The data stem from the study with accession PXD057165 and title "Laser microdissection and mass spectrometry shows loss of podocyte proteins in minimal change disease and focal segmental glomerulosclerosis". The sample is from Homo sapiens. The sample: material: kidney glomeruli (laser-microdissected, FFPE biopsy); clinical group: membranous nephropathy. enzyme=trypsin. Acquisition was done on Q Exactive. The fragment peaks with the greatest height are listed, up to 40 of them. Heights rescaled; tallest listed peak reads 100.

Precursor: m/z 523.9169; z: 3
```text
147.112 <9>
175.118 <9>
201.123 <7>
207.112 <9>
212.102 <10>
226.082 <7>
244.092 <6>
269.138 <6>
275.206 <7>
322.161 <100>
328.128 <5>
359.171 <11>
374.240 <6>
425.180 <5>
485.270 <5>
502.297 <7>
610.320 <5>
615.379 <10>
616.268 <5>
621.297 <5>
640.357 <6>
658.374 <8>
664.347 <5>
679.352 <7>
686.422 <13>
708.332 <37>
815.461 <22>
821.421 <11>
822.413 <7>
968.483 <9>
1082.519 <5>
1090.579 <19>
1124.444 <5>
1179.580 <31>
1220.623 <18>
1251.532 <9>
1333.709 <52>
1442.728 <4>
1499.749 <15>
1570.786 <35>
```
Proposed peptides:
1) ENFPNFLSAC[+57.0215]DKK - 0.99
Modified residues: carbamidomethylation on C10
Calculated mass: 1568.7293 Da
Explained intensity: 25%
Backbone bonds with an ion: 9 of 12
Residues the ladder does not order: E1-N2, A9-D11
Annotated peaks:
```text
147.112 <9> <y1>
175.118 <9> <unassigned>
201.123 <7> <unassigned>
207.112 <9> <unassigned>
212.102 <10> <unassigned>
226.082 <7> <b2-H2O>
244.092 <6> <b2>
269.138 <6> <unassigned>
275.206 <7> <y2>
322.161 <100> <unassigned>
328.128 <5> <unassigned>
359.171 <11> <internal NFP>
374.240 <6> <unassigned>
425.180 <5> <unassigned>
485.270 <5> <unassigned>
502.297 <7> <unassigned>
610.320 <5> <unassigned>
615.379 <10> <unassigned>
616.268 <5> <unassigned>
621.297 <5> <y5>
640.357 <6> <unassigned>
658.374 <8> <unassigned>
664.347 <5> <unassigned>
679.352 <7> <unassigned>
686.422 <13> <unassigned>
708.332 <37> <y6>
815.461 <22> <unassigned>
821.421 <11> <y7>
822.413 <7> <unassigned>
968.483 <9> <y8>
1082.519 <5> <y9>
1090.579 <19> <unassigned>
1124.444 <5> <unassigned>
1179.580 <31> <y10>
1220.623 <18> <unassigned>
1251.532 <9> <unassigned>
1333.709 <52> <unassigned>
1442.728 <4> <unassigned>
1499.749 <15> <unassigned>
1570.786 <35> <unassigned>
```